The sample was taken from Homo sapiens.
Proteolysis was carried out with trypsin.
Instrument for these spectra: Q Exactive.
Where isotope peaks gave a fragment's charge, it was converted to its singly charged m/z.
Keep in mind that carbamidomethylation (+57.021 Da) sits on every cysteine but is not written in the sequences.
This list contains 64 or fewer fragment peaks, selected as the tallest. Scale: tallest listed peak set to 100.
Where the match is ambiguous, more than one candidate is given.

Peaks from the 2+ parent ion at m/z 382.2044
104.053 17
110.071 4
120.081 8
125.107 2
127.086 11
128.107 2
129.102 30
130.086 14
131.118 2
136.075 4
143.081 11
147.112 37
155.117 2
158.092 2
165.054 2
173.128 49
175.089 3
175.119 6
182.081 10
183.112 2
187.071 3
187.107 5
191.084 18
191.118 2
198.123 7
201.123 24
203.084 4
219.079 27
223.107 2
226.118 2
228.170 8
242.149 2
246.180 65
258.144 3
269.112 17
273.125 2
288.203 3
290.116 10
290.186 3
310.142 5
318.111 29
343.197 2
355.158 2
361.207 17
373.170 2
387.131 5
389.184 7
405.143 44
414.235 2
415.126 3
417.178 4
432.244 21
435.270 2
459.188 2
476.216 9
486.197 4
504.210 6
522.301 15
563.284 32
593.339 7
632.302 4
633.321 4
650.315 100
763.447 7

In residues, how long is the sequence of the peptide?
The peptide has 7 residues.

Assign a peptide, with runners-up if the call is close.
ISMADVK - 99%

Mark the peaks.
147.112 -> y(1) | 246.180 -> y(2) | 361.207 -> y(3) | 432.244 -> y(4) | 563.284 -> y(5) | 650.315 -> y(6) | 201.123 -> b(2) | 129.102 -> y(1)-18 | 130.086 -> y(1)-17 | 228.170 -> y(2)-18 | 343.197 -> y(3)-18 | 414.235 -> y(4)-18 | 632.302 -> y(6)-18 | 183.112 -> b(2)-18 | 173.128 -> a(2) | 175.089 -> int. MA-28 | 187.071 -> int. AD | 191.084 -> int. SM-28 | 203.084 -> int. MA | 219.079 -> int. SM | 290.116 -> int. SMA | 318.111 -> int. MAD | 405.143 -> int. SMAD | 417.178 -> int. MADV | 104.053 -> imm M

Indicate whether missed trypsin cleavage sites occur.
Missed sites: 0.